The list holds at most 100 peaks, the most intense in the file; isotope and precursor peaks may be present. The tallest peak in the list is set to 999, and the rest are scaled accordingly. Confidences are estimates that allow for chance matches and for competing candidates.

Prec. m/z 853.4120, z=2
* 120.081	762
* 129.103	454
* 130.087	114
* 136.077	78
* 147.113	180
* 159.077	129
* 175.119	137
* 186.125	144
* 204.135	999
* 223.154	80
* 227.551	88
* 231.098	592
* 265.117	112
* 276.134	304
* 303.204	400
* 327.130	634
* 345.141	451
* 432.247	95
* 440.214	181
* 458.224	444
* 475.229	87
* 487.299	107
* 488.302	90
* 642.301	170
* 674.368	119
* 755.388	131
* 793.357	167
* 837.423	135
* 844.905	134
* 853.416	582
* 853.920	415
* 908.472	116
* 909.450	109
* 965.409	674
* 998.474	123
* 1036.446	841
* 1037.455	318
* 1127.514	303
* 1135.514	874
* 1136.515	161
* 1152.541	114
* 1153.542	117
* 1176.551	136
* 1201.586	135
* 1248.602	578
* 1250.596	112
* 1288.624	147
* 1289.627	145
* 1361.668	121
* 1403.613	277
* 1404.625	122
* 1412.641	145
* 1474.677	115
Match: AAFQSHLNEEFEVGK - confident
Formula: C76H112N20O25
Matched intensity: 41%
Protein: 2-oxoglutarate dehydrogenase E1 component (Pden_0555, A1AZH3)
Species: Paracoccus denitrificans
Fragment matches:
F immonium	120.081
y1-18	129.103
y1-17	130.087
y1	147.113
y2-18	186.125
y2	204.135
y3	303.204
y4	432.247
b6	642.301
b7	755.388
precursor-17^2+	844.905
precursor^2+	853.416
precursor^2+ M+1	853.920
b9	998.474
b10	1127.514
y10	1201.586
y11	1288.624
y11 M+1	1289.627
b12	1403.613
b12 M+1	1404.625

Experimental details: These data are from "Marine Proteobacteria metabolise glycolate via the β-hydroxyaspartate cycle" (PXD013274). The sample was sourced from Paracoccus denitrificans PD1222. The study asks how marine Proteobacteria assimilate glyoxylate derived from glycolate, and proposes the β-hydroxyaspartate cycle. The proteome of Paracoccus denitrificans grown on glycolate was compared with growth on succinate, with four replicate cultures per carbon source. Conditions of this sample: strain: PD1222; material: cells; time: mid-exponential phase; extract: SDS lysate, tryptic peptides (SP3). Proteins were cut into peptides with trypsin. The instrument was Q Exactive.